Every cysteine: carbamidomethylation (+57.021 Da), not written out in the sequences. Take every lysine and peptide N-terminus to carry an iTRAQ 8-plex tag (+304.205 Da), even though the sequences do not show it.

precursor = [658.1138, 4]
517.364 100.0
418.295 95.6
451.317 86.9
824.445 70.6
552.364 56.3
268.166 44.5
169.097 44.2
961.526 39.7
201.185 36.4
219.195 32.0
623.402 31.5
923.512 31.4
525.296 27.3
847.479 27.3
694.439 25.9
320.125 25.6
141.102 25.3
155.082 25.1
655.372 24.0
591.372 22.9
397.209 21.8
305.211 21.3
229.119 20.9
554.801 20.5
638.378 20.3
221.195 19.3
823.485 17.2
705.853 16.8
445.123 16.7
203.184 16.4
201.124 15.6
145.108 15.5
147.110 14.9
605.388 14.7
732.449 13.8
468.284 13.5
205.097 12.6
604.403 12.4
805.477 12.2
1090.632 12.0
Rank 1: YGLADVVENPGIITDIGM(+15.99)K (fairly confident)
Modified residues: oxidation on M18; Elemental formula: C103[13C]14H193N27[15N]2O36S; Calculated monoisotopic mass: 2628.4294 Da; Mass error: -1.3 ppm; Matched intensity: 29%; Backbone bonds with an ion: 6 of 18; Measured neutral mass: 2628.426 Da; Order taken from the database: Y1-G2, A4-D5, V7-I16, G17-M18
Peak annotations: 451.317: y1, 655.372: y3, 525.296: b2, 638.378: b3, 824.445: b5, 923.512: b6, 591.372: y3-CH4SO, 268.166: internal PGI, 305.211: tag ion

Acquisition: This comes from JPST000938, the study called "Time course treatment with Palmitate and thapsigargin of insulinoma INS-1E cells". Organism: Rattus rattus. Sample details: material: INS-1E insulinoma cells; strain: INS-1E. Proteins were digested with trypsin. MS instrument: LTQ Orbitrap Velos | fragmentation: HCD.